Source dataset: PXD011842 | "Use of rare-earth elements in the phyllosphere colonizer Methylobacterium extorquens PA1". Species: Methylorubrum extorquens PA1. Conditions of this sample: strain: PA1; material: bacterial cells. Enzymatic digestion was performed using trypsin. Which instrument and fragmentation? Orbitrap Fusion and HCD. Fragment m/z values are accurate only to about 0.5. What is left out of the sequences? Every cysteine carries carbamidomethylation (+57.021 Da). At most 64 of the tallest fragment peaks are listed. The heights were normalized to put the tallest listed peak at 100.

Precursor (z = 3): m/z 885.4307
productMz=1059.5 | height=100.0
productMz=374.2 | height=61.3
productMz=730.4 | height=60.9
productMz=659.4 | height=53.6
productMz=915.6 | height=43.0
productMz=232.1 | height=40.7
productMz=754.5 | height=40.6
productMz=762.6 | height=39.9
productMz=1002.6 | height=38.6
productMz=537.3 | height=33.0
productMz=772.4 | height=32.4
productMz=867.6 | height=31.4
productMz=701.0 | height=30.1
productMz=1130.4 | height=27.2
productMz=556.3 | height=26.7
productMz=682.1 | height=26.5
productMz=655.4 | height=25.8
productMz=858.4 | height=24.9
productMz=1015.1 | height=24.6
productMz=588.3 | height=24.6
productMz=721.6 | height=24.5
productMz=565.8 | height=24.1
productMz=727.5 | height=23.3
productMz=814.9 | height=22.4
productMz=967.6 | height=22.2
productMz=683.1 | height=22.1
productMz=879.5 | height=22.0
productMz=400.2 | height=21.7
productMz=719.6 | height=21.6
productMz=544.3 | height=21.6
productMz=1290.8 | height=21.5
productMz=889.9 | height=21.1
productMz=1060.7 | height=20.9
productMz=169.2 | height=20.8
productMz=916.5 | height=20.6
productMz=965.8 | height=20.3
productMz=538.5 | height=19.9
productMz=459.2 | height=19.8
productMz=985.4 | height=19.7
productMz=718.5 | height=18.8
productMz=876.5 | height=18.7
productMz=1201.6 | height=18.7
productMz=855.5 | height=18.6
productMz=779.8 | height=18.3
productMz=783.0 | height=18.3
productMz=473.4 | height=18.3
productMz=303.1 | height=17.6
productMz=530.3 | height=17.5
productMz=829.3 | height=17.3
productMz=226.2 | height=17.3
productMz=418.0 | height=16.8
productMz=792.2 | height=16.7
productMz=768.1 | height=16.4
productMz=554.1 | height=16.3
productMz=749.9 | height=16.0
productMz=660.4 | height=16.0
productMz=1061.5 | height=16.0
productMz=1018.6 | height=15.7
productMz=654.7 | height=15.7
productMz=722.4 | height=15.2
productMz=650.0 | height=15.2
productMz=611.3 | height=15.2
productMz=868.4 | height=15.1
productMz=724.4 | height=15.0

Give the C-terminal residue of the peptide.
Arginine, i.e. R.

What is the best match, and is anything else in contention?
  ESGGSPGTVGGVSGPVGAAAGSGQADAVAAGR (99%)

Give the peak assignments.
232.1 [y2+], 374.2 [y4+], 473.4 [y5+], 544.3 [y6+], 659.4 [y7+], 730.4 [y8+], 858.4 [y9+], 915.6 [y10+], 1002.6 [y11+], 1059.5 [y12+], 530.3 [y12++], 1130.4 [y13+], 1201.6 [y14+], 792.2 [y19++], 772.4 [b9+], 829.3 [b10+], 985.4 [b12+], 727.5 [b18++], 400.2 [b5-H2O+], 718.5 [b18-H2O++], 889.9 [b23-H2O++], 303.1 [y3+ or a4+], 879.5 [prec-H2O+++], 660.4 [y7+ M+1], 916.5 [y10+ M+1], 1060.7 [y12+ M+1]

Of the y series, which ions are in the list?
y2, y4, y5, y6, y7, y8, y9, y10, y11, y12, y13, y14 and y19.

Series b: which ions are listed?
b9, b10, b12 and b18.

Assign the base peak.
m/z 1059.5 is assigned as y12+, that is, the last 12 residues (GSGQADAVAAGR), charge 1+.